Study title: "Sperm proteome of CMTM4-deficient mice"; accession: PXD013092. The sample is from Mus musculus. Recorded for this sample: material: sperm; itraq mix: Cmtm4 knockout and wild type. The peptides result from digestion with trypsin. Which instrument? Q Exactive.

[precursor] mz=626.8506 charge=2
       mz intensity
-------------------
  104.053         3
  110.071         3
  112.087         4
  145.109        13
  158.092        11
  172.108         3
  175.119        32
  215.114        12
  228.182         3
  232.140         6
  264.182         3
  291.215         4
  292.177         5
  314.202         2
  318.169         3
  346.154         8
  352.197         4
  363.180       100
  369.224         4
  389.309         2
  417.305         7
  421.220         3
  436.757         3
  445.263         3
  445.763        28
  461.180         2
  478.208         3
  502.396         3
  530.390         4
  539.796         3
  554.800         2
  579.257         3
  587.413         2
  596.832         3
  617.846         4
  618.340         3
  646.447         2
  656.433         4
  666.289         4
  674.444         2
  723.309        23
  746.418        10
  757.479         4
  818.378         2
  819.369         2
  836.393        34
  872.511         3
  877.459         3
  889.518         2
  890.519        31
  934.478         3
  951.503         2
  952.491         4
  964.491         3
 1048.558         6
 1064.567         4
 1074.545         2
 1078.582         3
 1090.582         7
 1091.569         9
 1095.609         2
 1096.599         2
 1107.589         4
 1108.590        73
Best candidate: [+144.1021]-K[+144.1021]LGSTDMGR (0.99)
Chemical formula: C46[13C]6H93N15[15N]2O16S; Monoisotopic mass: 1251.6849 Da; Error: +1.4 ppm; Intensity explained: 67%; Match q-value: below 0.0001; From protein: Alpha-1-antitrypsin 1-6 (Serpina1f, Q9DCQ7); Location: 373-381; Neutral mass: 1251.687 Da
Assigned peaks:
363.18 → y3
836.39 → y8
175.12 → y1
890.52 → b6
445.76 → b6²⁺
723.31 → y7
145.11 → cleaved tag
215.11 → y2-NH3
158.09 → y1-NH3
346.15 → y3-NH3
417.31 → b1
232.14 → y2
666.29 → y6
530.39 → b2
112.09 → immonium R-NH3
656.43 → b4-H2O
617.85 → precursor-H2O²⁺
757.48 → b5-H2O
104.05 → immonium M
872.51 → b6-H2O
502.40 → a2
478.21 → y4
539.80 → b8²⁺
1078.58 → b8
436.76 → b6-H2O²⁺
618.34 → precursor-NH3²⁺
579.26 → y5
819.37 → y8-NH3
461.18 → y4-NH3
646.45 → a4
389.31 → a1
818.38 → y8-H2O
587.41 → b3
674.44 → b4